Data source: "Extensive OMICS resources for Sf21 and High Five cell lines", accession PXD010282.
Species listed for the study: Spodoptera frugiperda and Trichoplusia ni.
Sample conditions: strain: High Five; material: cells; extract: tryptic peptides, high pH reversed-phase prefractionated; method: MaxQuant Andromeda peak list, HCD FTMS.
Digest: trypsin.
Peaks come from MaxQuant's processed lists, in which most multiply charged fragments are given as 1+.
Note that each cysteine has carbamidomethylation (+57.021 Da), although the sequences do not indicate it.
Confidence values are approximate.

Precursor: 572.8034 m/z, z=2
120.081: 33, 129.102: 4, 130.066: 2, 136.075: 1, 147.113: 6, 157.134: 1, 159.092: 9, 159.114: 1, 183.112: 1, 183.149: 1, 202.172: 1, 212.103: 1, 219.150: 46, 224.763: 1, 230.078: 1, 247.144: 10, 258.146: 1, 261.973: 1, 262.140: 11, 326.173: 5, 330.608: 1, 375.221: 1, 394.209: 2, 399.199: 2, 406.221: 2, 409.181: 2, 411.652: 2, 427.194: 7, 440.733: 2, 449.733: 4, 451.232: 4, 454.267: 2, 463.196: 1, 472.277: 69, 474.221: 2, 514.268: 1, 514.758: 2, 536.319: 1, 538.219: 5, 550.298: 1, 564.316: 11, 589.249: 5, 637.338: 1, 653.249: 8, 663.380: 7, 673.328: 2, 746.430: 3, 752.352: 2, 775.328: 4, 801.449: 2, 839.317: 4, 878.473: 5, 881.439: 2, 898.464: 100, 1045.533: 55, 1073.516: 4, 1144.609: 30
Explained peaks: 147.113: y1 +K, 262.140: y2 +D, 375.221: y3 +I, 472.277: y4 +P, 801.449: y8, 898.464: y9 +N[Ammonia-loss], 449.733: y9++, 1045.533: y10 +F, 247.144: b2 +VF, 673.328: b7, 129.102: y1-H2O, 454.267: y4-H2O, 881.439: y9-NH3, 440.733: y9-H2O++, 514.268: y10-H2O++, 514.758: y10-NH3++, 219.150: a2, 326.173: internal PID, 120.081: Imm-F
Top candidate: VFN[Ammonia-loss]GSGKPIDK [90%]
Mods: ammonia loss on N3; Formula: C52H81N13O16; Precursor error: -0.2 ppm; Intensity explained: 72%; Cleavages seen: 7 of 10; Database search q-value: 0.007